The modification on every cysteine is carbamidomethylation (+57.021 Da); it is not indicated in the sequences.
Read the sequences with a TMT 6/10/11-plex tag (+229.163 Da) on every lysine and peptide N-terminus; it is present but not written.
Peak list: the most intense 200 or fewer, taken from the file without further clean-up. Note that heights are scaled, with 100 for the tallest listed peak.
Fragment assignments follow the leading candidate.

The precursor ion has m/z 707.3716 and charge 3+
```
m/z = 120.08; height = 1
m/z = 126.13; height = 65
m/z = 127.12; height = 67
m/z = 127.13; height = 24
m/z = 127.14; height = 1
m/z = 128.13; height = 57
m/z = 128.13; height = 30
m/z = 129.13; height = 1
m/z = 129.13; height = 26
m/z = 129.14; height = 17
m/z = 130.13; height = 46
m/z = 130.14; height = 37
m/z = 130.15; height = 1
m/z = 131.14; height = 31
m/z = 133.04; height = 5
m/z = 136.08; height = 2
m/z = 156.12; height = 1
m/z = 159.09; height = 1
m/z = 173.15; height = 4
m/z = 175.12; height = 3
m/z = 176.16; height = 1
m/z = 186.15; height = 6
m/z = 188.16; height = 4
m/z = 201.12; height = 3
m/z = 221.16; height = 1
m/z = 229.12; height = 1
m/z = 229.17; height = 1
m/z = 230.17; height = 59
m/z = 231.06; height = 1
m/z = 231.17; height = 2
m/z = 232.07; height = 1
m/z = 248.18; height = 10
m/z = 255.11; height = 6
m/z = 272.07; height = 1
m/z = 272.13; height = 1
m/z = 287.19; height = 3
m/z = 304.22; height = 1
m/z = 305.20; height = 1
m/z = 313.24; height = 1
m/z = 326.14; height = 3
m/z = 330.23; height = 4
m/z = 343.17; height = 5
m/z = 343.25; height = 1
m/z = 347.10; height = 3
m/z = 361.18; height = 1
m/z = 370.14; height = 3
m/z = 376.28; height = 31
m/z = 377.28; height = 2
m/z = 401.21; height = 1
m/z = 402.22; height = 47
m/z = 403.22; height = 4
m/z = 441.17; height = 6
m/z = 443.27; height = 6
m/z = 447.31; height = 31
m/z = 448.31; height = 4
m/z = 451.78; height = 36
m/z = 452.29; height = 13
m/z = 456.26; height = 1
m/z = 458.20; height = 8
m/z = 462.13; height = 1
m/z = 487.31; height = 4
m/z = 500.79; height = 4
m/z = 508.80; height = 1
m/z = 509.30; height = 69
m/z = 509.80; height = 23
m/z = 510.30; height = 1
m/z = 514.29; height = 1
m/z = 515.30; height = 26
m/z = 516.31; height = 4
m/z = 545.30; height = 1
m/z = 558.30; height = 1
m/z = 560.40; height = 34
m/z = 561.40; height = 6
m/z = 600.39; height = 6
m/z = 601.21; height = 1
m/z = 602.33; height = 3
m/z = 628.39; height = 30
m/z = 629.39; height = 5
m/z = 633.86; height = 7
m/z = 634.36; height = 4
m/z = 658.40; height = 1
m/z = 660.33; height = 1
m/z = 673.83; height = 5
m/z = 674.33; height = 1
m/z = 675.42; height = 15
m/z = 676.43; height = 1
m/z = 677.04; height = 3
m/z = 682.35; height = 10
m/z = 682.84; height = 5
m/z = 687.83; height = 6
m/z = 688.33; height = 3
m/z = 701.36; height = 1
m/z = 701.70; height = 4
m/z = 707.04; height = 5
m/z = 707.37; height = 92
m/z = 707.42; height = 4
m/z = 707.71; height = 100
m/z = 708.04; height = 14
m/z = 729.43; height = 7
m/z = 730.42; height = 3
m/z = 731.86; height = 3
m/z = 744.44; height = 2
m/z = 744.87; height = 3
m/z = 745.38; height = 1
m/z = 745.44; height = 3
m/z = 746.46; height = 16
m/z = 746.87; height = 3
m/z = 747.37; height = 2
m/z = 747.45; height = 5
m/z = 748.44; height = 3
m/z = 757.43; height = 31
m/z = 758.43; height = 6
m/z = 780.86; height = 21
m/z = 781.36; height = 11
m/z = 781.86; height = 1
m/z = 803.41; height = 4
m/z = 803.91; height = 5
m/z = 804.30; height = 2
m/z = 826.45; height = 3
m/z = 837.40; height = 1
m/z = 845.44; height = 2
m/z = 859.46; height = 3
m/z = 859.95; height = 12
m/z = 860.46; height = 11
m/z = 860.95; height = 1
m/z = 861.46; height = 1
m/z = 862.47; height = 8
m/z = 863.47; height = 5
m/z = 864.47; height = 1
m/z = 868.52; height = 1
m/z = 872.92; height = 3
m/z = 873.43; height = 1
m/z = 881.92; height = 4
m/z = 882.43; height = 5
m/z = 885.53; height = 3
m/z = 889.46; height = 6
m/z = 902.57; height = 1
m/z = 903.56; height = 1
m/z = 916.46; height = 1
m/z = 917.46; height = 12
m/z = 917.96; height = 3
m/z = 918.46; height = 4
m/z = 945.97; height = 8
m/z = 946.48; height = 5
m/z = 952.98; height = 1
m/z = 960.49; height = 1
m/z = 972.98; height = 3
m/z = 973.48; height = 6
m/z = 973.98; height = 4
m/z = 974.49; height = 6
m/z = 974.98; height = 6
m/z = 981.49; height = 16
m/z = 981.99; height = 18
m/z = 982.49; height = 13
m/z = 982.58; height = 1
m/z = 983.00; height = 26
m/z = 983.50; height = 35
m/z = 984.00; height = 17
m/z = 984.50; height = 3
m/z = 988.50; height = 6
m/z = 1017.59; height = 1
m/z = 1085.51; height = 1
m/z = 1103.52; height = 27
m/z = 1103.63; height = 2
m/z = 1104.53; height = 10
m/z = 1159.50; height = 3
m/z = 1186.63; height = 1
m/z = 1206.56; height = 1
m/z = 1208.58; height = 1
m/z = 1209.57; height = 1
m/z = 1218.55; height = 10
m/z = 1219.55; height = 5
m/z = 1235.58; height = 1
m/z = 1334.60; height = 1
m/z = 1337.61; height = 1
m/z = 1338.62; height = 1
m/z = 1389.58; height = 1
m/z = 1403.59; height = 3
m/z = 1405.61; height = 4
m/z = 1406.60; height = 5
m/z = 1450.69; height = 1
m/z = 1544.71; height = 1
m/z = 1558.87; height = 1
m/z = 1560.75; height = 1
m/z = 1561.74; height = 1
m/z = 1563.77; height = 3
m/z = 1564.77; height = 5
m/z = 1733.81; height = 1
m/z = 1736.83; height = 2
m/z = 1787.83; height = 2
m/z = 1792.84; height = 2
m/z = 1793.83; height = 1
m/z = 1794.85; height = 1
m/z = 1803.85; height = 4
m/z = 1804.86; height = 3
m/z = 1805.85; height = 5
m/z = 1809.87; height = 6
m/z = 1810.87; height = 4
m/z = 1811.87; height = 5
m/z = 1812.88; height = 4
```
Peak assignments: 376.28 (y1 +K), 447.31 (y2 +A), 560.40 (y3 +L), 675.42 (y4 +D), 746.46 (y5 +A), 902.57 (y6 +R), 451.78 (y6^2+), 1017.59 (y7 +D), 509.30 (y7^2+), 602.33 (y9^2+ +AD), 682.35 (y10^2+ +C), 746.87 (y11^2+ +E), 803.41 (y12^2+ +L), 859.95 (y13^2+ +L), 287.19 (b1 +G), 402.22 (b2 +D), 515.30 (b3 +L), 628.39 (b4 +L), 757.43 (b5 +E), 917.46 (b6 +C), 988.50 (b7 +A), 1103.52 (b8 +D), 1218.55 (b9 +D), 687.83 (b10^2+ +R), 780.86 (b12^2+ +AD), 837.40 (b13^2+ +L), 872.92 (b14^2+ +A), 658.40 (y4-NH3), 729.43 (y5-NH3), 885.53 (y6-NH3), 443.27 (y6-NH3^2+), 500.79 (y7-NH3^2+), 558.30 (y8-NH3^2+), 1186.63 (y9-NH3), 673.83 (y10-NH3^2+), 1085.51 (b8-H2O), 487.31 (a3), 600.39 (a4), 889.46 (a6), 701.70 (p-NH3^3+), 707.37 (p^3+), 201.12 (internal-DL-CO), 229.12 (internal-DL), 231.06 (internal-DD), 232.07 (internal-CA), 272.13 (internal-DR), 343.17 (internal-DRA), 347.10 (internal-CAD), 456.26 (internal-RADL), 458.20 (internal-ADDR), 462.13 (internal-CADD), 133.04 (imm C(cam)), 230.17 (intact tag), 126.13 (reporter), 127.12 (reporter), 127.13 (reporter), 127.14 (reporter), 128.13 (reporter), 128.13 (reporter), 129.13 (reporter), 129.13 (reporter), 129.14 (reporter), 130.13 (reporter), 130.14 (reporter), 130.15 (reporter), 131.14 (reporter), 231.17 (intact tag isotope), 377.28 (y1 isotope), 403.22 (b2 isotope), 448.31 (y2 isotope), 452.29 (y6^2+ isotope), 509.80 (y7^2+ isotope), 510.30 (y7^2+ 2nd isotope), 516.31 (b3 isotope), 561.40 (y3 isotope), 629.39 (b4 isotope), 674.33 (y10-NH3^2+ isotope), 676.43 (y4 isotope), 682.84 (y10^2+ isotope), 688.33 (b10^2+ isotope), 707.71 (p^3+ isotope), 708.04 (p^3+ 2nd isotope), 747.37 (y11^2+ isotope), 758.43 (b5 isotope), 781.36 (b12^2+ isotope), 781.86 (b12^2+ 2nd isotope), 803.91 (y12^2+ isotope), 860.46 (y13^2+ isotope), 860.95 (y13^2+ 2nd isotope), 873.43 (b14^2+ isotope), 903.56 (y6 isotope), 918.46 (b6 isotope), 1104.53 (b8 isotope), 1219.55 (b9 isotope)
Peptide call: GDLLECADDRADLAK
Estimated confidence: 0.99
PTMs: only the fixed ones
Molecular formula: C83[13C]8H152N22[15N]2O31S
Cleavages seen: 14 of 14
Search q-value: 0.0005
Measured neutral mass: 2119.093 Da
Stretches of unproven order: none

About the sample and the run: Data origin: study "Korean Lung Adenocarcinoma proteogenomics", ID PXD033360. The specimen is from Homo sapiens. Conditions of this sample: material: lung tissue; clinical group: never-smoker lung adenocarcinoma without EGFR or ALK alteration; extract: tryptic peptides, high-pH reversed-phase fraction, global proteome; fraction: 20. The proteins had been digested by trypsin. These are HCD spectra acquired on Q Exactive.